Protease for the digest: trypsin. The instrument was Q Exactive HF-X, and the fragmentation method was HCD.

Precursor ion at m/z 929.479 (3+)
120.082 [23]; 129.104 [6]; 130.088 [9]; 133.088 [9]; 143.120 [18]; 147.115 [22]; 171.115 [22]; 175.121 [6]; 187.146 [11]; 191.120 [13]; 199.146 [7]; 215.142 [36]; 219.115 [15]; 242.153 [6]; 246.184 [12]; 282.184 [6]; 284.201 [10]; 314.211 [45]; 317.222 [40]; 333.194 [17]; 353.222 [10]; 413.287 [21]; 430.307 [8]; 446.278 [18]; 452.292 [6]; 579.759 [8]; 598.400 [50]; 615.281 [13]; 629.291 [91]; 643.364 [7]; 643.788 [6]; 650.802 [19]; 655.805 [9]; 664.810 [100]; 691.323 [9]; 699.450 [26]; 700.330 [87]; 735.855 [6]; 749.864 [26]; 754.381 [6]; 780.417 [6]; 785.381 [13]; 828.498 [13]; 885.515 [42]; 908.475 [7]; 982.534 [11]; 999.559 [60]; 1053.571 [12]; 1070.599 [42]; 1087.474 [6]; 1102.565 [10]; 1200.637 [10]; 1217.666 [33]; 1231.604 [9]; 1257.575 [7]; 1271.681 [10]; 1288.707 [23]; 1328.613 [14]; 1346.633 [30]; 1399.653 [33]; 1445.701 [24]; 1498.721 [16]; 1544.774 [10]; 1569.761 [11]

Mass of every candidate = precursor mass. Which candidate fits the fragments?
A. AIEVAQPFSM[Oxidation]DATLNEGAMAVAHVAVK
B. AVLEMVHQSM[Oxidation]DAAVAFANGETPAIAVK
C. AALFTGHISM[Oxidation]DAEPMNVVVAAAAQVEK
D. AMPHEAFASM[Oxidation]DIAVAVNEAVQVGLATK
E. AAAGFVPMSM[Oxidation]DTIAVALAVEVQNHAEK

Best fit: B

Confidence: 0.99
Peak identities:
imm F	120.082
y1-H2O	129.104
y1-NH3	130.088
a2	143.120
y1	147.115
b2	171.115
internal AF-CO	191.120
internal AF	219.115
internal AAV	242.153
y2	246.184
internal PAI	282.184
b3	284.201
y3	317.222
internal PAIA	353.222
y4	430.307
internal PAIAV	452.292
y6	598.400
b11^2	629.291
b12-H2O^2	655.805
b12^2	664.810
b13-H2O^2	691.323
y7	699.450
b13^2	700.330
b14^2	749.864
b7	780.417
b15^2	785.381
y8	828.498
y9	885.515
b8	908.475
y10-NH3	982.534
y10	999.559
y11-NH3	1053.571
y11	1070.599
y12-NH3	1200.637
y12	1217.666
b11	1257.575
y13-NH3	1271.681
y13	1288.707
b12	1328.613
b13	1399.653
b14	1498.721
b15	1569.761